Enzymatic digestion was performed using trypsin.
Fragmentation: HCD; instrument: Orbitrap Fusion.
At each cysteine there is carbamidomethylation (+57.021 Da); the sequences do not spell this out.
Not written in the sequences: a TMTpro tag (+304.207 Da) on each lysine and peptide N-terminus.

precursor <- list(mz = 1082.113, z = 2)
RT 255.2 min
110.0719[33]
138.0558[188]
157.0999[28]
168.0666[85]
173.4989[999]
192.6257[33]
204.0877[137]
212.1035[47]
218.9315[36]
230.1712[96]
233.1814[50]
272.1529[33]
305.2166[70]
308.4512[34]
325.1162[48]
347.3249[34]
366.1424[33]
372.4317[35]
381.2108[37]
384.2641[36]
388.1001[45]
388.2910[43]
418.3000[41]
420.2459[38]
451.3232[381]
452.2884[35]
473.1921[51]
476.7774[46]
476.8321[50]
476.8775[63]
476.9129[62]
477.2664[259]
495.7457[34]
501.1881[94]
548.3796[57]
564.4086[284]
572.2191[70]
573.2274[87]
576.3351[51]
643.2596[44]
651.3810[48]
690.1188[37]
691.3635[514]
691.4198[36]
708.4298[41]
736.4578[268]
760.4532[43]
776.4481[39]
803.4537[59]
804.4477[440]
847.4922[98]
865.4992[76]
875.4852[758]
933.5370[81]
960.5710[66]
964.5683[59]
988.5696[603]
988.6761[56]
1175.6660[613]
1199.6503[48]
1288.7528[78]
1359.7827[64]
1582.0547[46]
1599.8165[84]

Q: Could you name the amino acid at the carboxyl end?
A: Lysine, K.

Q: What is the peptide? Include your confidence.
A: GDVDLALPNVEGDLK
Match probability: 99%
Not ruled out: none

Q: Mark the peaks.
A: 212.1035 PN internal, 305.2166 cleaved tag, 451.3232 y1, 477.2664 b2, 564.4086 y2, 576.3351 b3, 691.3635 b4, 736.4578 y4, 776.4481 a5, 804.4477 b5, 847.4922 y5-H2O, 865.4992 y5, 875.4852 b6, 960.5710 a7, 964.5683 y6, 988.5696 b7, 1175.6660 y8, 1288.7528 y9, 1359.7827 y10, 1599.8165 b13

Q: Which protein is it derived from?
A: AHNAK nucleoprotein (Ahnak, E9Q616), residues 4253 to 4267.